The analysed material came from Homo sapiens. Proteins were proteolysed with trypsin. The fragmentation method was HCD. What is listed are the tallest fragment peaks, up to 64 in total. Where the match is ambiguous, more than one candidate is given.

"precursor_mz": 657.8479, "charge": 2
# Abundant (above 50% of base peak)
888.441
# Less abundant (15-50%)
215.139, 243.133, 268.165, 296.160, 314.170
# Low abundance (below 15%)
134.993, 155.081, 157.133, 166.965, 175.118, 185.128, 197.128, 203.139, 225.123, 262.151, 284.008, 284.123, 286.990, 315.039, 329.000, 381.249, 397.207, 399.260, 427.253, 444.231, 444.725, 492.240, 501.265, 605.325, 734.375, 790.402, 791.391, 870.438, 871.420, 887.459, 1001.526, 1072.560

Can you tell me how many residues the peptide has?
Number of residues: 12.

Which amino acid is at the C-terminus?
Arginine, R.

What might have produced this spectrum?
ELALPGELTQ[+0.9840]SR
Estimated probability: 99%
Also possible: none close

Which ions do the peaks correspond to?
175.118 (y1 +R); 262.151 (y2 +S); 492.240 (y4 +TQ[+0.9840]); 605.325 (y5 +L); 734.375 (y6 +E); 791.391 (y7 +G); 888.441 (y8 +P); 444.725 (y8++); 1001.526 (y9 +L); 501.265 (y9++); 1072.560 (y10 +A); 243.133 (b2 +EL); 314.170 (b3 +A); 427.253 (b4 +L); 870.438 (y8-H2O); 871.420 (y8-NH3); 225.123 (b2-H2O); 296.160 (b3-H2O); 215.139 (a2); 399.260 (a4); 155.081 (internal-PG); 157.133 (internal-LA-CO); 185.128 (internal-LA); 268.165 (internal-LPG); 284.123 (internal-PGE); 397.207 (internal-LPGE)